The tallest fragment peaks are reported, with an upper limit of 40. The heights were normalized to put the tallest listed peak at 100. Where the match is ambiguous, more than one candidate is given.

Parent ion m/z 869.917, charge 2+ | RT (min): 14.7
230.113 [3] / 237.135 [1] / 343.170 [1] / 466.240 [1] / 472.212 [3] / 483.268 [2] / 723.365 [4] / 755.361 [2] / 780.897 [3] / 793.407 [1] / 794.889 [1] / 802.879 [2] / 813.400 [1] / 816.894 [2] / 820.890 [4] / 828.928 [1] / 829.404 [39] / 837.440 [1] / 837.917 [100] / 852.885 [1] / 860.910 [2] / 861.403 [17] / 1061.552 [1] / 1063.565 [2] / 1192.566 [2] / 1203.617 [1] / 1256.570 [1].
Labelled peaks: y(2) 230.113, b(3) 343.170, y(4)-NH3 466.240, b(4) 472.212, y(4) 483.268, b(14) 2+ 755.361, b(15)-H2O 2+ 794.889, precursor-CH4SO 2+ 837.917, precursor-H2O 2+ 860.910, precursor-NH3 2+ 861.403, y(10) 1063.565, b(12)-CH4SO 1192.566, y(12)-CH4SO 1203.617, b(12) 1256.570
Sequence: RGEEGM[Oxidation]PLNAANPRPN - high
Modifications: oxidation on M6; Elemental formula: C70H115N25O25S; Share of listed intensity explained: 69%; Bond coverage: 5 of 15; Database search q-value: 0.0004; Peptide ends: one end was not made by the enzyme

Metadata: Proteins were subjected to digestion with trypsin. Fragmentation by HCD; spectra measured on Q Exactive.